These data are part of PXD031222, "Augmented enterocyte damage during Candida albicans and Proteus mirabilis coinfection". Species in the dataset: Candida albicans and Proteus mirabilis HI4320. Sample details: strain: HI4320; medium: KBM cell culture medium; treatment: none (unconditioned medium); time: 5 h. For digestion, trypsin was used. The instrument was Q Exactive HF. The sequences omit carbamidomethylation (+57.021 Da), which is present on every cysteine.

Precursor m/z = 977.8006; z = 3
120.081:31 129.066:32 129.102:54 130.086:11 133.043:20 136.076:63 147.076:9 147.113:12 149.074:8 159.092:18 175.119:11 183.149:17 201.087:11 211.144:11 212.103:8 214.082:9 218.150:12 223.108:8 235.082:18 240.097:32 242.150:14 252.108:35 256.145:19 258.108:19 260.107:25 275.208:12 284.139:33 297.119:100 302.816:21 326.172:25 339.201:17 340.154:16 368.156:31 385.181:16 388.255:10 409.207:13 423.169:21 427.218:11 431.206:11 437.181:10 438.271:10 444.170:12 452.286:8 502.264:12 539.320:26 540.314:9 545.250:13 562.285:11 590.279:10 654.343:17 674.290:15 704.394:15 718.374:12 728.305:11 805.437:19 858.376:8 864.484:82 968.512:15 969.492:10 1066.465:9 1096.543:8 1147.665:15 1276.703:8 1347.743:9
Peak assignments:
ion	m/z
Imm-F	120.081
internal GA	129.066
y1-H2O	129.102
y1-NH3	130.086
Imm-C(cam)	133.043
Imm-Y	136.076
y1	147.113
Imm-W	159.092
internal LP-CO	183.149
internal AE	201.087
internal LP	211.144
b2-H2O	240.097
internal PW-CO	256.145
b2	258.108
y2	275.208
internal PW	284.139
b3-H2O	297.119
internal PID	326.172
b4-H2O	368.156
internal PIDT	427.218
internal PWF	431.206
y3	438.271
internal CPW	444.170
y4	539.320
internal PWFN	545.250
internal PIDTY	590.279
y5	654.343
internal PWFNE	674.290
internal PIDTYK	718.374
y7	864.484
y17-H2O^2+	969.492
y10	1147.665
y11	1276.703
y12	1347.743
Best hit: EQGACPWFNETTYAEGILPIDTYKK (confidence 90%)
Mods: only the fixed ones
Elemental formula: C133H195N31O42S
Backbone bonds with an ion: 10 of 24
From protein: Ribonucleoside-diphosphate reductase (nrdA, B4EZ31)
Residues: 561-585
Taxon: Proteus mirabilis
Order taken from the database: E1-Q2, G3-Y13, G16-L18, P19-I20